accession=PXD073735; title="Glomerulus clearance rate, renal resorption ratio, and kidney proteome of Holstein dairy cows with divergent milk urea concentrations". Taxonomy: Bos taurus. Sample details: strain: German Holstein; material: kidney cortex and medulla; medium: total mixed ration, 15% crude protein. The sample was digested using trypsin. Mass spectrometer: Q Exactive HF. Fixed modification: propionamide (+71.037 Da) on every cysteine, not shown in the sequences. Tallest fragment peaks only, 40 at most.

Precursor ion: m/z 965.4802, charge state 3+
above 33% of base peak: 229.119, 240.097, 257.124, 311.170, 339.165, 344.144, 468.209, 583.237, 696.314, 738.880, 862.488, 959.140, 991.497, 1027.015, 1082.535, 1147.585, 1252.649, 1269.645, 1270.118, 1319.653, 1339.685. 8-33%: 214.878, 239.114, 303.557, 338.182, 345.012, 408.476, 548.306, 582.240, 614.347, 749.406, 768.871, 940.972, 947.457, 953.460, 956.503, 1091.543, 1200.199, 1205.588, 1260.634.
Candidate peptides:
1. QQVEDLQ[Deamidated]ATFSGIHSFQDLSSSVLTR [85%]
2. QQVEDLQATFSGIHSFQDLSSSVLTR with an M+1 precursor [5%]
Either deamidation, or the instrument picked a heavier isotope.
Mods: deamidation on Q7
Elemental formula: C125H196N34O45
Monoisotopic mass: 2893.4094 Da
Error: +3.2 ppm
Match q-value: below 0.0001
Source protein: Perilipin (PLIN3, Q3SX32)
Location: 368-393
Taxon: Bos taurus
Precursor neutral mass: 2893.419 Da
Order taken from the database: D5-L6, F10-I13, F16-D18, S20-R26
Fragment annotation for the leading candidate: 339.165 (b3-NH3) | 1027.015 (y19(2+)) | 991.497 (y18(2+)) | 1339.685 (y12) | 583.237 (b5-NH3) | 1082.535 (y20-H2O(2+)) | 240.097 (b2-NH3) | 1270.118 (y23(2+)) | 1319.653 (y24(2+)) | 344.144 (internal VED) | 1252.649 (y11) | 257.124 (b2) | 738.880 (y13(2+)) | 862.488 (y8) | 229.119 (internal VE) | 468.209 (b4-NH3) | 696.314 (b6-NH3) | 1091.543 (y20(2+)) | 1205.588 (y22(2+)) | 749.406 (y7) | 239.114 (b2-H2O) | 338.182 (b3-H2O) | 940.972 (y17(2+)) | 582.240 (b5-H2O)